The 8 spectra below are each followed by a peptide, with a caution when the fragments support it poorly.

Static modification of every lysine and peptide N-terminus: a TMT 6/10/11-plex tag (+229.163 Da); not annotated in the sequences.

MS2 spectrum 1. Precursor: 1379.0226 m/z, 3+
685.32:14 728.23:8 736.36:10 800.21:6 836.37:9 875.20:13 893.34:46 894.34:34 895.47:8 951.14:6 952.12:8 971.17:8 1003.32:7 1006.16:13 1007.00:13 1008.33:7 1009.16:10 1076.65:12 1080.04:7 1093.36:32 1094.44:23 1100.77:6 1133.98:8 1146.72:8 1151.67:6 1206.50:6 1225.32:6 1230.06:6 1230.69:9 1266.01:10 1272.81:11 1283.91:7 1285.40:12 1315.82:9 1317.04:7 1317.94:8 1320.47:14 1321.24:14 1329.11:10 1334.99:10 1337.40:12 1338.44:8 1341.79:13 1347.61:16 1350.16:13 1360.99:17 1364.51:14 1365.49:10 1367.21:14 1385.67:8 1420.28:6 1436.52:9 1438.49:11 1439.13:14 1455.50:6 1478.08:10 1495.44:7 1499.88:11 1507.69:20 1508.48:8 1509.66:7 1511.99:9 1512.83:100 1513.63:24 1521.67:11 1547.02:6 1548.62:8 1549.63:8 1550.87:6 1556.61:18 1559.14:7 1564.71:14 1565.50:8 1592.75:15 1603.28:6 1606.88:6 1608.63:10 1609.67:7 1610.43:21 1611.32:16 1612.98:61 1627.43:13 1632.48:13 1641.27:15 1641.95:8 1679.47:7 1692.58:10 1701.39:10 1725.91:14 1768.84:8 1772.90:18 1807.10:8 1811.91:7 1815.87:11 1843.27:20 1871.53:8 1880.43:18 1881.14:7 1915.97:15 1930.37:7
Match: ASAPEPPAEEEVATGTTSASDDLEALGTLSLGTTEEK picked at isotope +2, probability 90%
Cleavages seen: 11 of 36; From protein: NCK-interacting protein with SH3 domain (NCKIPSD, Q9NZQ3); Protein's organism: Homo sapiens
Peaks accounted for: 836.37 = y5, 893.34 = y6, 1093.36 = y8, 1206.50 = y9, 1364.51 = y11, 1548.62 = y13, 685.32 = b5, 1337.40 = b11, 1436.52 = b12, 1507.69 = b13, 1608.63 = b14, 1347.61 = y11-NH3, 1772.90 = y15-H2O, 894.34 = y6 isotope, 1094.44 = y8 isotope, 1338.44 = b11 isotope, 1365.49 = y11 isotope, 1549.63 = y13 isotope, 1609.67 = b14 isotope

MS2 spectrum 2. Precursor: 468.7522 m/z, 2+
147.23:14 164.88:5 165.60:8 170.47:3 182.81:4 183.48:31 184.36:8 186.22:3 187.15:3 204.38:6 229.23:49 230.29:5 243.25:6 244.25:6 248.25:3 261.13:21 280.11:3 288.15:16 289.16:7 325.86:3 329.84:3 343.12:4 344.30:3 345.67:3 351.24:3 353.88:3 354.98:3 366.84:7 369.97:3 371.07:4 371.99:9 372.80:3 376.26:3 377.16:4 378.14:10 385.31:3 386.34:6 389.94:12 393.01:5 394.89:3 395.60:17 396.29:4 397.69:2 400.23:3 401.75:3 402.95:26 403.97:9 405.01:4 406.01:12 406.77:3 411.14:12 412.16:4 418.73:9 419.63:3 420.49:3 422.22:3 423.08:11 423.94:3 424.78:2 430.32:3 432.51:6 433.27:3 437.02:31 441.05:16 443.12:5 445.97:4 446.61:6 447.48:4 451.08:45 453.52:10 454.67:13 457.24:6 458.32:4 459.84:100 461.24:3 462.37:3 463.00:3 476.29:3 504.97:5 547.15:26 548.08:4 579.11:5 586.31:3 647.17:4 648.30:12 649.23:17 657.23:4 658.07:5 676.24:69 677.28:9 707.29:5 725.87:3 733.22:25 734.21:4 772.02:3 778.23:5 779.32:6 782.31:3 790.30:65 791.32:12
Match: LGFEGGQ, probability 98%
Cleavages seen: 6 of 6; From protein: Large ribosomal subunit protein uL15m (MRPL15, Q9P015); Protein's organism: Homo sapiens; Specificity: one end was not made by the enzyme
Peaks accounted for: 261.13 = y3, 389.94 = y4, 343.12 = b1, 400.23 = b2, 547.15 = b3, 676.24 = b4, 733.22 = b5, 790.30 = b6, 648.30 = a4, 371.99 = y4-H2O or a2, 459.84 = precursor-H2O 2+, 548.08 = b3 isotope, 677.28 = b4 isotope, 734.21 = b5 isotope, 791.32 = b6 isotope

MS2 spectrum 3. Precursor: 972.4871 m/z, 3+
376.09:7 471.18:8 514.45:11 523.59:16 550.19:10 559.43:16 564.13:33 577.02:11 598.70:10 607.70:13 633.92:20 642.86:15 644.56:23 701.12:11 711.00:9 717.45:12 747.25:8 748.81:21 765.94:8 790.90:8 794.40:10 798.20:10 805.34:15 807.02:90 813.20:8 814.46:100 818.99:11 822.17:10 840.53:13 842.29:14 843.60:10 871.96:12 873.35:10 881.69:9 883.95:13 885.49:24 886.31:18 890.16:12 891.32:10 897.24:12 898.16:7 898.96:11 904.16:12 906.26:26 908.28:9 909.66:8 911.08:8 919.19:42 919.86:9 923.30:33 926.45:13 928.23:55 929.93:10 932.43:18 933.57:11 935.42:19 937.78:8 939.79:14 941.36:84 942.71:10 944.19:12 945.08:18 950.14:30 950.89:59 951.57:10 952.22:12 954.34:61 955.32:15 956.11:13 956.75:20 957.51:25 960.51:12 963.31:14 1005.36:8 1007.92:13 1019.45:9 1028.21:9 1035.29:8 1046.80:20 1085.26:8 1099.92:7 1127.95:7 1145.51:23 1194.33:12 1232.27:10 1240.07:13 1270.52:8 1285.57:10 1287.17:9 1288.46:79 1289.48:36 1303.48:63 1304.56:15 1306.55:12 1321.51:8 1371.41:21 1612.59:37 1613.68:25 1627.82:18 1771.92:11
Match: YPSPPMGSVSAPNLPT[-18.0106]AEDNLEYVR, probability 20% / YPSPPMGSVSAPNLPTAEDNLE[-18.0106]YVR, probability 10% / YPSPPMGSVSAPNLPTAE[-18.0106]DNLEYVR, probability 5% / anything else, probability 65%
The fragments leave the site open.
Peaks accounted for for the first candidate: 908.28 = y7, 1288.46 = y11, 1612.59 = y14, 807.02 = y14 2+, 842.29 = y15 2+, 935.42 = y17 2+, 577.02 = b3, 1145.51 = b9, 1303.48 = b11, 1627.82 = b14, 814.46 = b14 2+, 939.79 = b17 2+, 1240.07 = b22 2+, 1321.51 = b23 2+, 1371.41 = b24 2+, 1270.52 = y11-H2O, 941.36 = b7-H2O, 1285.57 = b11-H2O, 805.34 = b14-H2O 2+, 701.12 = y12 2+ or b12 2+, 1289.48 = y11 isotope, 1304.56 = b11 isotope, 1613.68 = y14 isotope

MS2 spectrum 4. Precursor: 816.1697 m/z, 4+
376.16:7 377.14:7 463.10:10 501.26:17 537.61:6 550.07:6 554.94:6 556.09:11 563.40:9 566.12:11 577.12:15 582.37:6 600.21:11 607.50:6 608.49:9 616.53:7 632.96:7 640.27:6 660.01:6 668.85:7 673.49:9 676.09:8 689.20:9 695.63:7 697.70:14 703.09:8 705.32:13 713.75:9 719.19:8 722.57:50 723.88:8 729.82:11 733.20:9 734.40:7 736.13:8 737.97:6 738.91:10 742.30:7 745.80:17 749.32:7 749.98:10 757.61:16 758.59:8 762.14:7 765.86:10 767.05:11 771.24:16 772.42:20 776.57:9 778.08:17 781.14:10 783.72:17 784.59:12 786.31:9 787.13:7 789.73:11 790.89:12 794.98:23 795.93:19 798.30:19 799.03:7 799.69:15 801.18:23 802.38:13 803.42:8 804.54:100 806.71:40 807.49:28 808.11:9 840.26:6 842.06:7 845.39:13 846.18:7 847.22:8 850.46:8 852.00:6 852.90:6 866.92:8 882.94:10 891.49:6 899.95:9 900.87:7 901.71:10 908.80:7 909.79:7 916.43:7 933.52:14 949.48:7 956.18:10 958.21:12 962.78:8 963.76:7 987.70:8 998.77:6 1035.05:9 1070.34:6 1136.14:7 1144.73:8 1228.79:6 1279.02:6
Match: VLNSQSESSALTNQQPQNNGEVQNSK picked at isotope +2, probability 75% / VLNSQSESSALTN[+0.9840]QQPQNNGEVQNSK picked at isotope +1, probability 10% / VLNSQSESSALTNQQPQNN[+0.9840]GEVQNSK picked at isotope +1, probability 10%
The extra dalton could be deamidation or an isotope peak.
From protein: Trinucleotide repeat-containing gene 6A protein (TNRC6A, Q8NDV7); Protein's organism: Homo sapiens
Peaks accounted for for the first candidate: 376.16 = y1, 463.10 = y2, 577.12 = y3, 705.32 = y4, 804.54 = y5, 933.52 = y6, 722.57 = y11 2+, 850.46 = y13 2+, 771.24 = b5, 781.14 = b13 2+, 916.43 = y6-NH3, 786.31 = y5-H2O or y12 2+

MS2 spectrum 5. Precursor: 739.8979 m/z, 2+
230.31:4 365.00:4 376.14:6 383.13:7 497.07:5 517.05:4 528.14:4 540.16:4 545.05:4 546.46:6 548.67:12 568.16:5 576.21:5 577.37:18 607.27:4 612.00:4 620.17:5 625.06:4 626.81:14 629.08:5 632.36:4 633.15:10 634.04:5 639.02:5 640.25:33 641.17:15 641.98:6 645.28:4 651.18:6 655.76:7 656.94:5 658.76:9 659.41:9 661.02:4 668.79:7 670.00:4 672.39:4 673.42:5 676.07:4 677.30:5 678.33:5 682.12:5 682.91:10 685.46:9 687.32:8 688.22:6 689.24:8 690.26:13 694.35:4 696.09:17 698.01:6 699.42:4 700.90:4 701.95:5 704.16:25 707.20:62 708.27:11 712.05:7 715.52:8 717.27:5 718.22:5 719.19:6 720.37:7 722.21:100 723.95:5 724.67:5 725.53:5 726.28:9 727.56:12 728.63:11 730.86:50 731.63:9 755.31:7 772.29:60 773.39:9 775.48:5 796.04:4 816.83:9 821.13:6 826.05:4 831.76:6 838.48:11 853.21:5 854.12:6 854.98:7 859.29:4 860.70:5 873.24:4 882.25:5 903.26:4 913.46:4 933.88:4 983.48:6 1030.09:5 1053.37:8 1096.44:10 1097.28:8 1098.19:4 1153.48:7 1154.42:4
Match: GQILMPNIGYGS, probability 99%
Cleavages seen: 6 of 11; From protein: Large ribosomal subunit protein eL32 (RPL32, P62910); Protein's organism: Homo sapiens; Specificity: one end was not made by the enzyme
Peaks accounted for: 383.13 = y4, 707.20 = y7, 838.48 = y8, 528.14 = b3, 772.29 = b5, 983.48 = b7, 1096.44 = b8, 1153.48 = b9, 365.00 = y4-H2O, 689.24 = y7-H2O, 690.26 = y7-NH3, 755.31 = b5-NH3, 730.86 = precursor-H2O 2+, 708.27 = y7 isotope, 773.39 = b5 isotope, 1097.28 = b8 isotope, 1154.42 = b9 isotope

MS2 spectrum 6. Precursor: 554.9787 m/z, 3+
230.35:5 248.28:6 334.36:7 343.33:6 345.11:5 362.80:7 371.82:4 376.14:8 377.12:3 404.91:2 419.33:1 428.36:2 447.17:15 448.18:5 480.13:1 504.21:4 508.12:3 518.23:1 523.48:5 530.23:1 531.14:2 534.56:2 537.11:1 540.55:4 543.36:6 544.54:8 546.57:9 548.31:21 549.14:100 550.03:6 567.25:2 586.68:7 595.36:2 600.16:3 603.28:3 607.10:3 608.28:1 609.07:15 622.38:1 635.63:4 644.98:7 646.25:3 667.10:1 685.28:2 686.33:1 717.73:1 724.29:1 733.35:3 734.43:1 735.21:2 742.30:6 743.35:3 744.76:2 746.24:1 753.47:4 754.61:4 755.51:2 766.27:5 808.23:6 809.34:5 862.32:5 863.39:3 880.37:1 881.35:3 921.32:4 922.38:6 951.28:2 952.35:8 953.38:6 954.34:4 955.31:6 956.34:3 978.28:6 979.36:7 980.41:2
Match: TAENYLGHTAK, probability 99%
Cleavages seen: 6 of 10; From protein: Stress-70 protein, mitochondrial (HSPA9, P38646); Protein's organism: Homo sapiens; Specificity: one end was not made by the enzyme
Peaks accounted for: 376.14 = y1, 447.17 = y2, 548.31 = y3, 742.30 = y5, 531.14 = b3, 808.23 = b5, 921.32 = b6, 609.07 = b9 2+, 377.12 = y1 isotope, 448.18 = y2 isotope, 743.35 = y5 isotope

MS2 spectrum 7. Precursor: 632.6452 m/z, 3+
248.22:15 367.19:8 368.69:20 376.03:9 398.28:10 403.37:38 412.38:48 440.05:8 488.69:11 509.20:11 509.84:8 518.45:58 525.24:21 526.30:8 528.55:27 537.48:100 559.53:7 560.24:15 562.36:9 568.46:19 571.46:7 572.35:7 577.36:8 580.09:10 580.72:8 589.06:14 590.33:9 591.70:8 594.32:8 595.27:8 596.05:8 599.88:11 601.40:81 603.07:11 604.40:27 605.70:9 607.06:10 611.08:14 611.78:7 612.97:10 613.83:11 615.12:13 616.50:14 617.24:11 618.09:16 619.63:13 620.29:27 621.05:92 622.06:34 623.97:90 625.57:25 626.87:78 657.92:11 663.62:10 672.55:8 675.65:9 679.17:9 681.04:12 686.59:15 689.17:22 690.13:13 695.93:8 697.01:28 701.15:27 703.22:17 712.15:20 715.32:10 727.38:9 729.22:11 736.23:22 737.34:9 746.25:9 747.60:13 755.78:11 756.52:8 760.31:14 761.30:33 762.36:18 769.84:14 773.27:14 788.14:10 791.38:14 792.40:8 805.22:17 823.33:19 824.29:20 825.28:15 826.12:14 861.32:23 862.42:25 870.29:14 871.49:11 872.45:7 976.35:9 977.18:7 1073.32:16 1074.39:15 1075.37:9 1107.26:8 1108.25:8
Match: no reliable match

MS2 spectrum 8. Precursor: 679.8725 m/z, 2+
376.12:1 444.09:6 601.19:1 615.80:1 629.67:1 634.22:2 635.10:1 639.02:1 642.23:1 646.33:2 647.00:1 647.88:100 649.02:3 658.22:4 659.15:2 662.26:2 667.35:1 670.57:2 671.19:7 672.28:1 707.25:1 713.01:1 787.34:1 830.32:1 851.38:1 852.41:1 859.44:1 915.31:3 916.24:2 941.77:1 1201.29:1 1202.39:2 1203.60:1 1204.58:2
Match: VDGAYM[+15.9949]TK, probability 30% / anything else, probability 70%
Peaks accounted for: 915.31 = y6, 444.09 = b2, 670.57 = precursor-H2O 2+, 916.24 = y6 isotope

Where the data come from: This sample is of Homo sapiens origin. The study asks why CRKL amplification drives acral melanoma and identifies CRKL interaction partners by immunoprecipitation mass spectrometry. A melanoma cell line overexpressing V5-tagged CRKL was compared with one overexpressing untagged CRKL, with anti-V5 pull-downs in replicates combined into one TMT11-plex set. Sample conditions: strain: WM3918; material: melanoma cells; genotype: CRKL overexpression; extract: anti-V5 immunoprecipitation; multiplexed groups: V5-tagged CRKL bait (6 replicates) and untagged CRKL control (5 replicates). enzyme=trypsin. Which instrument and fragmentation? Orbitrap Fusion Lumos and CID. Expect fragment mass errors of up to 0.5 m/z.